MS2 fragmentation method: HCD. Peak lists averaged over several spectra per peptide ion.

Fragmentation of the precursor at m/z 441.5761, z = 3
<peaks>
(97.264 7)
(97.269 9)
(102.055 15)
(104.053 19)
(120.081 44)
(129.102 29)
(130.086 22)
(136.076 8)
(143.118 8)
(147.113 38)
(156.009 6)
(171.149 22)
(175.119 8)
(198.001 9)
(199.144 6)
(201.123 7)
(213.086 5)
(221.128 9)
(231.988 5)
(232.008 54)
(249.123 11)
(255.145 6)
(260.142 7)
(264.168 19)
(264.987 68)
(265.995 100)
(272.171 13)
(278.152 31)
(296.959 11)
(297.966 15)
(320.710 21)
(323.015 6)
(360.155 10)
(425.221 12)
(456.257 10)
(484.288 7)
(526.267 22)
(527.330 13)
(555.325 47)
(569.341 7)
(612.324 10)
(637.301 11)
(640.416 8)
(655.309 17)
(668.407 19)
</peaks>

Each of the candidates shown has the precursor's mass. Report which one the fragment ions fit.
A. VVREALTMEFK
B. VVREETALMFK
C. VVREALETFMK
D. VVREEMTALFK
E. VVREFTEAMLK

Final answer: C, VVREALETFMK. Looking at matched b and y ions, we get 7 for A, 5 for B, 10 for C, 4 for D and 4 for E.

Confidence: 0.99
Annotated peaks: b5 at 555.33, imm. F at 120.08, y1 at 147.11, y2 at 278.15, y1-18 at 129.10, a2 at 171.15, y1-17 at 130.09, y4 at 526.27, imm. M at 104.05, b6 at 668.41, y5 at 655.31, imm. E at 102.06, a5 at 527.33, y3 at 425.22, y5-18 at 637.30, internal VREA at 456.26, y10(2+) at 612.32, a6 at 640.42, b4 at 484.29, y2-18 at 260.14, b2 at 199.14